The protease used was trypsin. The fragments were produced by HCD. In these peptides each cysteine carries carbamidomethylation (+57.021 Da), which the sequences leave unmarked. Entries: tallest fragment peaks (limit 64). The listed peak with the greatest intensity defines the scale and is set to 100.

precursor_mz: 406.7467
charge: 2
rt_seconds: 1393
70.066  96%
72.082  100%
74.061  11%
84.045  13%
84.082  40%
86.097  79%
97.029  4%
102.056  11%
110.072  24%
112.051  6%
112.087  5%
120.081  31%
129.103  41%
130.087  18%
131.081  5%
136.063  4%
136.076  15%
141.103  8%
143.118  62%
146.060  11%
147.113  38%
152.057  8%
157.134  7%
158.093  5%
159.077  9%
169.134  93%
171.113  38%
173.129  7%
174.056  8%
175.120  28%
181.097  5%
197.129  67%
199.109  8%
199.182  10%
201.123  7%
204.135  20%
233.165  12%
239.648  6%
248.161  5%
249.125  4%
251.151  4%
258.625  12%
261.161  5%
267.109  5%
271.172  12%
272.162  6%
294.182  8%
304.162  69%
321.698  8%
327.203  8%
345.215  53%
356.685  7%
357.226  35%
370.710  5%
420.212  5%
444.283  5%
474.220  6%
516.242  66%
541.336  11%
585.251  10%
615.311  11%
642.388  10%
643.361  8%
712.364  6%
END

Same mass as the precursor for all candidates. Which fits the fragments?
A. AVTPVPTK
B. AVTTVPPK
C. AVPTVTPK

A
Matches (b and y ions) = 10 for A, 7 for B and 6 for C.

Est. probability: 0.99
Annotation: 147.113 (y1), 248.161 (y2), 345.215 (y3), 444.283 (y4), 541.336 (y5), 271.172 (y5 2+), 642.388 (y6), 321.698 (y6 2+), 171.113 (b2), 272.162 (b3), 129.103 (y1-H2O), 130.087 (y1-NH3), 327.203 (y3-H2O), 143.118 (a2), 294.182 (internal PVP), 70.066 (imm. P), 72.082 (imm. V), 74.061 (imm. T), 84.082 (imm. K-NH3)